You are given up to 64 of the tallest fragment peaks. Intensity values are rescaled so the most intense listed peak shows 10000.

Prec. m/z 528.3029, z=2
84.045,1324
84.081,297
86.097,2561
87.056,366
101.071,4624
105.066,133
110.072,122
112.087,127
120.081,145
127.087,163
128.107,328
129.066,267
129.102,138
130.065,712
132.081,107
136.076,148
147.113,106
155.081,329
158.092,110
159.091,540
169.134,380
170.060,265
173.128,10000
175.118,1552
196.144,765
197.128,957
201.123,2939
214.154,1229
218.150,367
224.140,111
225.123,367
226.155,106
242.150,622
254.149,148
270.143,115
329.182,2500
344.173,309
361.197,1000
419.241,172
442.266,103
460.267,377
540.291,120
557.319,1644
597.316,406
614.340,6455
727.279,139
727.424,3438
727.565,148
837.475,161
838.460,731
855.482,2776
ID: SIQIGPVWR
Match probability: 0.99
Mods: none
Calculated monoisotopic mass: 1054.5924 Da
Precursor error: -1.1 ppm
Intensity explained: 89%
Observed mass: 1054.591 Da
Annotation:
  84.045 immonium Q-NH3
  86.097 immonium L/I
  101.071 immonium Q
  112.087 immonium R-NH3
  127.087 GP-CO internal
  155.081 GP internal
  158.092 y1-NH3
  159.091 immonium W
  169.134 PV-CO internal
  173.128 a2
  175.118 y1
  197.128 PV internal
  201.123 b2
  214.154 IQ-CO internal
  242.150 IQ internal
  254.149 GPV internal
  329.182 b3
  344.173 y2-NH3
  361.197 y2
  442.266 b4
  460.267 y3
  540.291 y4-NH3
  557.319 y4
  597.316 y5-NH3
  614.340 y5
  727.424 y6
  838.460 y7-NH3
  855.482 y7

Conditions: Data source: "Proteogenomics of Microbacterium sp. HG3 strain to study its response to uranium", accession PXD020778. The sample was obtained from Microbacterium sp. Conditions of this sample: strain: HG3. Digestion was done with trypsin. The data come from Q Exactive HF.